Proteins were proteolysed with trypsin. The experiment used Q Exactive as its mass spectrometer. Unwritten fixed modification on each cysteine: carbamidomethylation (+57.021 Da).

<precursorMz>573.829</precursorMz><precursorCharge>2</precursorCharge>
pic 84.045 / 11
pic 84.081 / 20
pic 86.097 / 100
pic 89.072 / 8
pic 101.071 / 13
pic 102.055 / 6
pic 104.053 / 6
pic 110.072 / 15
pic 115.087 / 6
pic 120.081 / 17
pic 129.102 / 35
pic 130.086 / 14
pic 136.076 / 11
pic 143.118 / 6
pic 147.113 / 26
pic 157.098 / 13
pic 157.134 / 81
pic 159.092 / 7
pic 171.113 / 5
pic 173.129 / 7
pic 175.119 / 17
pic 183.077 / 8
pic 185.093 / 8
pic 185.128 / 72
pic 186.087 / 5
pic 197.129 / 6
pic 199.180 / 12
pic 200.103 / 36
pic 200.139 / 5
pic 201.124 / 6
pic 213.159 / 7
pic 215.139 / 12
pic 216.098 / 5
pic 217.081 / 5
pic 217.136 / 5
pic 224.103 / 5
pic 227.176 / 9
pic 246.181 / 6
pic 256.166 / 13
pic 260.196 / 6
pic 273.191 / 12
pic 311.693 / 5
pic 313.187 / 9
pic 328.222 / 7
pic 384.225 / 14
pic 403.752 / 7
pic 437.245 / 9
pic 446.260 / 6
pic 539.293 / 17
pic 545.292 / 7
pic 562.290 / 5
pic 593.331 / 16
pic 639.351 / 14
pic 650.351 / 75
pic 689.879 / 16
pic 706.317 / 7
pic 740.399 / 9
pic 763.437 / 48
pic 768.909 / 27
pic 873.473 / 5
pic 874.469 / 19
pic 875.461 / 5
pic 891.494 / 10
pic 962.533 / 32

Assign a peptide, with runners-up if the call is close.
ALAQIGPSYVK, probability 99%

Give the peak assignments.
imm Q-NH3 84.045
imm K-NH3 84.081
imm L/I 86.097
imm Q 101.071
y1-H2O 129.102
y1-NH3 130.086
imm Y 136.076
int(IG-CO) 143.118
y1 147.113
int(PS-CO) 157.098
a2 157.134
int(IG) 171.113
int(PS) 185.093
b2 185.128
int(AQ) 200.103
y2 246.181
b3 256.166
int(LAQ) 313.187
b4 384.225
y8-H2O^2 437.245
y5 593.331
y6 650.351
y7 763.437
y8-NH3 874.469
y8 891.494
y9 962.533

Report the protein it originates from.
2-polyprenylphenol 6-hydroxylase (ubiB, A0A3G8M8Z3, Methylocystis rosea), residues 61 to 71.

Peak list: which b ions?
b2, b3 and b4.

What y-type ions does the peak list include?
y1, y2, y5, y6, y7, y8 and y9.